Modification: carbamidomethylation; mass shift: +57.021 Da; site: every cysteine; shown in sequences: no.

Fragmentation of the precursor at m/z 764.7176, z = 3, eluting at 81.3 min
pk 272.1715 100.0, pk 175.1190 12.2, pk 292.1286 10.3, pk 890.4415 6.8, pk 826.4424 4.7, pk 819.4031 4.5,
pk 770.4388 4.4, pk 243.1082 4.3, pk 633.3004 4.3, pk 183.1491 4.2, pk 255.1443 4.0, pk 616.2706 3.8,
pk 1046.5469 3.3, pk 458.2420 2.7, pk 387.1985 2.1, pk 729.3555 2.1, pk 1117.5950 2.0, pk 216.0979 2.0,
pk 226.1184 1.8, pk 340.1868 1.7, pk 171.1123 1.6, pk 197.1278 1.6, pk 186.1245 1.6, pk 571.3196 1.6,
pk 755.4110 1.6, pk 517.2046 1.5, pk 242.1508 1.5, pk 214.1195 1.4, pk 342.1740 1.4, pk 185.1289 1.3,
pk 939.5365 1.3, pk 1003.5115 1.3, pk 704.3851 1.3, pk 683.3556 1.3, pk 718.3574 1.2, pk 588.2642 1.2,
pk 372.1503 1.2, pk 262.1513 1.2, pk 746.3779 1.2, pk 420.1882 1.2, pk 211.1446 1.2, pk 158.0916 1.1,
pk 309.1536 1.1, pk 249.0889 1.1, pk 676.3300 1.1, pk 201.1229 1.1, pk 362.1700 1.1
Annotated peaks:
175.12,y1
272.17,y2
387.20,y3
571.32,y5
718.36,y6
819.40,y7
890.44,y8
292.13,b3
420.19,b4
633.30,b6
746.38,b7
158.09,y1-NH3
255.14,y2-NH3
826.44,y8-CH4SO
517.20,b5-NH3
616.27,b6-NH3
729.36,b7-NH3
185.13,int LA
186.12,int NV-CO
214.12,int NV
216.10,int TN
242.15,int QI
243.11,int QN
249.09,int TM[+15.9949]
372.15,int NEQ
Sequence: GAYQNVLATNEQIATM[+15.9949]IADPR
Match probability: 99%
Could also be: none in contention
Formula: C97H158N28O34S | Calculated monoisotopic mass: 2291.1216 Da | Cleavages seen: 11 of 20 | Neutral mass: 2291.131 Da | Stretches of unproven order: G1-Y3, N5-V6, A8-I13, I17-A18

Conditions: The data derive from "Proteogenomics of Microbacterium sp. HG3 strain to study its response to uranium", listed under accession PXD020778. Species sampled: Microbacterium sp. The protease used was trypsin. Instrument | Q Exactive HF.